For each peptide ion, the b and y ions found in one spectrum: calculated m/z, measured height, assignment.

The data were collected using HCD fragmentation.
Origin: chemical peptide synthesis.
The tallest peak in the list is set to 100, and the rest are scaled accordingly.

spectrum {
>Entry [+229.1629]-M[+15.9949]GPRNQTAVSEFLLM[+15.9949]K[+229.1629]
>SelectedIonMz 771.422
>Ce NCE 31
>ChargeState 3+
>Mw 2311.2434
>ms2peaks
262.159;4 y2(2+),318.701;18 y3(2+)
344.194;4 b4(2+),375.243;7 y4(2+)
376.276;61 y1,377.206;7 b1
401.216;4 b5(2+),434.227;3 b2
448.777;8 y5(2+),465.245;3 b6(2+)
515.769;9 b7(2+),523.311;67 y2
551.287;25 b8(2+),556.815;1 y7(2+)
600.821;41 b9(2+),606.349;3 y8(2+)
636.395;71 y3,644.337;22 b10(2+)
687.381;1 b4,692.391;1 y10(2+)
708.859;86 b11(2+),756.421;3 y11(2+)
782.393;100 b12(2+),838.935;95 b13(2+)
891.493;3 y13(2+),895.477;37 b14(2+)
940.019;5 y14(2+),968.530;13 y15(2+)
1025.590;8 y6,1101.567;5 b8
1112.622;20 y7,1200.636;12 b9
1211.691;5 y8,1282.728;4 y9
1287.668;3 b10,1383.776;3 y10
1416.710;8 b11,1563.779;4 b12
1676.863;3 b13
}

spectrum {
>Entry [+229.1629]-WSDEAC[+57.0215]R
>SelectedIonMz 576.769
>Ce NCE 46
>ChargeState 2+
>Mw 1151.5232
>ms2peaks
175.119;100 y1,335.150;13 y2
406.187;41 y3,416.250;23 b1
503.282;12 b2,535.229;77 y4
618.308;98 b3,650.256;10 y5
737.288;18 y6,747.351;59 b4
818.388;9 b5,978.419;13 b6
}

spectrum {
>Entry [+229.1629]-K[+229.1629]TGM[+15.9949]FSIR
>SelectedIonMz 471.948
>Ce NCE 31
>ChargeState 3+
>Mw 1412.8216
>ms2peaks
175.119;100 y1,288.203;9 y2
294.218;15 b1(2+),344.742;11 b2(2+)
373.252;11 b3(2+),375.235;4 y3
446.770;22 b4(2+),520.304;25 b5(2+)
522.303;14 y4,563.820;53 b6(2+)
620.362;22 b7(2+),726.360;3 y6
827.408;5 y7,1039.601;3 b5
}

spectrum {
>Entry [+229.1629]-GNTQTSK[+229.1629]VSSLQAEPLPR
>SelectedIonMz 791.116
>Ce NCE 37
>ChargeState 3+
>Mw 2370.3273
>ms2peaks
175.119;14 y1,272.172;21 y2
287.192;7 b1,401.235;7 b2
482.309;100 y4,502.282;7 b3
588.343;36 b7(2+),630.341;7 b4
637.877;21 b8(2+),681.393;14 b9(2+)
682.388;14 y6,724.909;21 b10(2+)
777.464;7 y12(2+),781.451;29 b11(2+)
810.447;7 y7,845.480;36 b12(2+)
871.504;7 y14(2+),880.999;29 b13(2+)
923.531;7 y8,945.520;64 b14(2+)
1050.589;7 b16(2+),1097.595;21 y10
1099.115;7 b17(2+),1196.663;7 y11
}

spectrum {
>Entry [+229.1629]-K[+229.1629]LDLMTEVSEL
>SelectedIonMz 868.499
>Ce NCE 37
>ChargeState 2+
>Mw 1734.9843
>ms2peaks
132.102;3 y1,261.145;1 y2
348.177;2 y3,530.335;43 b5(2+)
580.859;43 b6(2+),587.428;10 b1
645.381;100 b7(2+),694.915;18 b8(2+)
700.512;2 b2,738.431;8 b9(2+)
802.952;2 b10(2+),815.539;19 b3
928.623;8 b4,1059.664;8 b5
1160.711;4 b6,1289.754;8 b7
}

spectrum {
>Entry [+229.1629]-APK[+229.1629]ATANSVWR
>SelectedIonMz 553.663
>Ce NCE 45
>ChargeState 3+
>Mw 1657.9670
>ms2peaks
175.119;100 y1,301.207;51 b1
361.198;11 y2,378.263;8 b3(2+)
413.781;6 b4(2+),460.267;5 y3
464.305;16 b5(2+),499.824;20 b6(2+)
547.299;73 y4,556.845;31 b7(2+)
600.361;14 b8(2+),661.342;5 y5
679.891;16 y10(2+),732.379;6 y6
833.426;5 y7,904.464;12 y8
}

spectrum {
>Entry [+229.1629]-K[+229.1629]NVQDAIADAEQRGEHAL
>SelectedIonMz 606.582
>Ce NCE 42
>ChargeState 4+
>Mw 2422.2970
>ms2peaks
132.102;14 y1,203.139;9 y2
294.218;6 b1(2+),340.198;3 y3
351.239;17 b2(2+),400.773;15 b3(2+)
464.803;12 b4(2+),522.316;100 b5(2+)
557.835;41 b6(2+),587.428;3 b1
614.377;12 b7(2+),633.355;1 b13(3+)
649.895;3 b8(2+),652.362;2 b14(3+)
682.363;1 y6,695.376;4 b15(3+)
701.471;2 b2,707.409;12 b9(2+)
742.927;2 b10(2+),800.539;1 b3
807.449;1 b11(2+),810.422;1 y7
1010.501;2 y9,1043.625;2 b5
1114.662;2 b6,1125.528;1 y10
1196.565;1 y11
}